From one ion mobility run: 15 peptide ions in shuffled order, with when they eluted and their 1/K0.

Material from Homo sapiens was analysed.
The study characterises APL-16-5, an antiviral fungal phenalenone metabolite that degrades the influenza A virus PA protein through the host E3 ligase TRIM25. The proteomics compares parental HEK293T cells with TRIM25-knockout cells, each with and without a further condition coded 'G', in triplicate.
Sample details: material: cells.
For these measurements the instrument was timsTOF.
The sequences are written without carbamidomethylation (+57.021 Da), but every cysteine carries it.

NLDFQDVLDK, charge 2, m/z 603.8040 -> 1/K0 0.915, RT 59.1 min
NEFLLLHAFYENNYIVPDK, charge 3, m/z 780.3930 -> 1/K0 0.958, RT 80.0 min
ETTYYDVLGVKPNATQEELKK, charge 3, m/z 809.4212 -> 1/K0 0.970, RT 44.2 min
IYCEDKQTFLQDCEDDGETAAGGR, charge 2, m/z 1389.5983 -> 1/K0 1.338, RT 35.2 min
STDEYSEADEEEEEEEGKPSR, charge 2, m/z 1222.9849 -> 1/K0 1.220, RT 15.3 min
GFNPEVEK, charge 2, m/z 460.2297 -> 1/K0 0.798, RT 18.7 min
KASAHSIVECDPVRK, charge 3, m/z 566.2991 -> 1/K0 0.845, RT 9.5 min
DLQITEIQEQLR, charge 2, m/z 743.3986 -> 1/K0 1.031, RT 60.6 min
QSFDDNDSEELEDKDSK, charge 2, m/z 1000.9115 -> 1/K0 1.130, RT 17.5 min
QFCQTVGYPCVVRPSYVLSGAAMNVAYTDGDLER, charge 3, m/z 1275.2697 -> 1/K0 1.178, RT 76.3 min
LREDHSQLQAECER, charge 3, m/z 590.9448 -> 1/K0 0.824, RT 8.5 min
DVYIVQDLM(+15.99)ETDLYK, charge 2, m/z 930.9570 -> 1/K0 1.136, RT 72.3 min
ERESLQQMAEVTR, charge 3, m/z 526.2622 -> 1/K0 0.787, RT 28.7 min
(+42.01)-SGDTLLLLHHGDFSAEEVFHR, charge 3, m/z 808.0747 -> 1/K0 1.056, RT 65.4 min
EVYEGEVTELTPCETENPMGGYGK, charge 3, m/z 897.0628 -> 1/K0 0.966, RT 56.1 min